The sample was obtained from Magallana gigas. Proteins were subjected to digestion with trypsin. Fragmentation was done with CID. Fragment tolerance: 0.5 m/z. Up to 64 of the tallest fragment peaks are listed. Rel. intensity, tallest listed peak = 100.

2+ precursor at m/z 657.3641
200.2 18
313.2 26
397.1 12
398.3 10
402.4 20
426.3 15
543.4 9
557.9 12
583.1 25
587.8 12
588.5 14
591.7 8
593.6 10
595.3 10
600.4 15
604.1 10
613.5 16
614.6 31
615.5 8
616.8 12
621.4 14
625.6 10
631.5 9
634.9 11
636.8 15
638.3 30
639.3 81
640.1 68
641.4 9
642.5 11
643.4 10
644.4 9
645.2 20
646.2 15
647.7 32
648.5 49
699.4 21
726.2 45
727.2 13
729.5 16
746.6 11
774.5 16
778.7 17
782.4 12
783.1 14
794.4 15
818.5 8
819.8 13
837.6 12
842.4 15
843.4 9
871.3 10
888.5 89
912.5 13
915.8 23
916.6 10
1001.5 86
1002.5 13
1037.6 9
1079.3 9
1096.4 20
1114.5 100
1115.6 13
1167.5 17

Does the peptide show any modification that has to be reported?
No reportable modification.

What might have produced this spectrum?
AQLINDAWALAK (high, 99%)

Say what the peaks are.
y4 (402.4), y5 (588.5), y7 (774.5), y8 (888.5), y9 (1001.5), y10 (1114.5), y10²⁺ (557.9), b3 (313.2), b4 (426.3), b7 (726.2), b8 (912.5), b10 (1096.4), b11 (1167.5), b6-NH3 (638.3), b2 or y2-H2O (200.2), precursor-H2O²⁺ (648.5), b7 isotope (727.2), y9 isotope (1002.5), y10 isotope (1115.6)

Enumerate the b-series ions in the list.
b3, b4, b7, b8, b10 and b11.

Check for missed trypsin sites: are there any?
Missed sites: 0.

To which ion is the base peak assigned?
m/z 1114.5 is identified as y10, representing the last 10 residues (LINDAWALAK), charge 1+.

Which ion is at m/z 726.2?
The m/z 726.2 peak is b7, meaning the first 7 residues (AQLINDA), charge 1+.